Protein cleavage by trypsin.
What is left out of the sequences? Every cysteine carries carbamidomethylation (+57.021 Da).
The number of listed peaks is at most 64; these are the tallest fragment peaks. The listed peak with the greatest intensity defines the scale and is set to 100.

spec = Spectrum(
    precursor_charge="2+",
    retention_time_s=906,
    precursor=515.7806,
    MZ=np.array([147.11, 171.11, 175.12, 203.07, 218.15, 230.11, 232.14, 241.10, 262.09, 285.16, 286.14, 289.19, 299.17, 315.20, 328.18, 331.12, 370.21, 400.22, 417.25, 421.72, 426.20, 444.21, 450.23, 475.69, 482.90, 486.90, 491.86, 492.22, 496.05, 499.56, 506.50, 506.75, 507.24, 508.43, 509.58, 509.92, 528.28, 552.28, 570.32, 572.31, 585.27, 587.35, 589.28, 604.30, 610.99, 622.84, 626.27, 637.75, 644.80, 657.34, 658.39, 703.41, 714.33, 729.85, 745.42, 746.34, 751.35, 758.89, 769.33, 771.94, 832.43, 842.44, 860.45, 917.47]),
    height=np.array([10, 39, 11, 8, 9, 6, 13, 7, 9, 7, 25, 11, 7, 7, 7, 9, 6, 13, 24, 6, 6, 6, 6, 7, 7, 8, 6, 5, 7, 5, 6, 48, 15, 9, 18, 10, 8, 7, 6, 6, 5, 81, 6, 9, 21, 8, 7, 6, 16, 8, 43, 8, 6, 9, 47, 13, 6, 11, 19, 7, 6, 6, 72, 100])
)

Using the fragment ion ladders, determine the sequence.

A neutral mass of 1029.547 Da follows from the precursor at m/z 515.7806 with charge 2+.

y ions read from the C-terminal end; the starting point is water plus a proton (19.018):
y1 147.11: +128.09 = K
y2 218.15: +71.04 = A
y3 289.19: +71.04 = A
y4 417.25: +128.06 = Q
y6 587.35: +170.10 = possibly A + V, or G + L/I (order not shown)
y7 658.39: +71.04 = A
y8 745.42: +87.03 = S
y9 860.45: +115.03 = D
y10 917.47: +57.02 = G
Remaining mass between the last y ion and MH+: 113.08 = L/I

b series read N-terminus first; origin at a proton (1.007):
b2 171.11: +170.10 = possibly A + V, or G + L/I (order not shown)
b3 286.14: +115.03 = D
b5 444.21: +158.07 = possibly A + S, or G + T (order not shown)

Reading, N- to C-terminus: LGDSA[170.10]QAAK (unresolved stretches are given as masses). Any L could be I.

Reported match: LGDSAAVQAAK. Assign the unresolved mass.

170.10 = AV (calculated 170.106)
The peptide's calculated mass is 1029.545 Da.

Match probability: 99%
Annotation:
y1: 147.11
b2: 171.11
int. DS: 203.07
y2: 218.15
int. SAA: 230.11
b3: 286.14
y3: 289.19
int. AVQ: 299.17
int. GDSA: 331.12
int. AAVQ: 370.21
y4-NH3: 400.22
y4: 417.25
y9-H2O++: 421.72
b5-H2O: 426.20
b5: 444.21
y10-H2O++: 450.23
y6-NH3: 570.32
y6: 587.35
y7: 658.39
y8: 745.42
y9-H2O: 842.44
y9: 860.45
y10: 917.47